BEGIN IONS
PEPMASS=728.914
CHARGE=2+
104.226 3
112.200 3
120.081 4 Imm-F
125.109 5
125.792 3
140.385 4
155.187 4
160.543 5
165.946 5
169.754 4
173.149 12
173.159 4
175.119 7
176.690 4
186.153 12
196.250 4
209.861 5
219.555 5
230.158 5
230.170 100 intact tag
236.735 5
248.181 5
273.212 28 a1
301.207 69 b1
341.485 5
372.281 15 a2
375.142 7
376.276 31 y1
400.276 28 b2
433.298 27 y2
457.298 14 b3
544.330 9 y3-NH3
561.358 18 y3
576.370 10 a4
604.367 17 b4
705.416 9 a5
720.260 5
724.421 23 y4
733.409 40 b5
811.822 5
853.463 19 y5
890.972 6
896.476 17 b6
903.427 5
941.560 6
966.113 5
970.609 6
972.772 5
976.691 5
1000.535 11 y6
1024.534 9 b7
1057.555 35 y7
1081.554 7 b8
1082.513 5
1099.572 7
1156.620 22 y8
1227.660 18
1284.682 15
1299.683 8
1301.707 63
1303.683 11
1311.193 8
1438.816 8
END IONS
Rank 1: [+229.1629]-AVGFEYQGK[+229.1629]
Chance of being right: 99%
Mods: a TMT 6/10/11-plex tag on the N-terminus and a TMT 6/10/11-plex tag on K9 | Formula: C62[13C]8H107N13[15N]2O18 | Monoisotopic mass: 1455.8128 Da | Explained intensity: 65% | Backbone bonds with an ion: 8 of 8 | Precursor neutral mass: 1455.813 Da | Peptide ends: one end was not made by the enzyme | Stretches of unproven order: none

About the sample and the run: Species: Canis lupus familiaris. Conditions of this sample: strain: MDCK-II. Cleaved with trypsin. Which instrument? Orbitrap Fusion Lumos.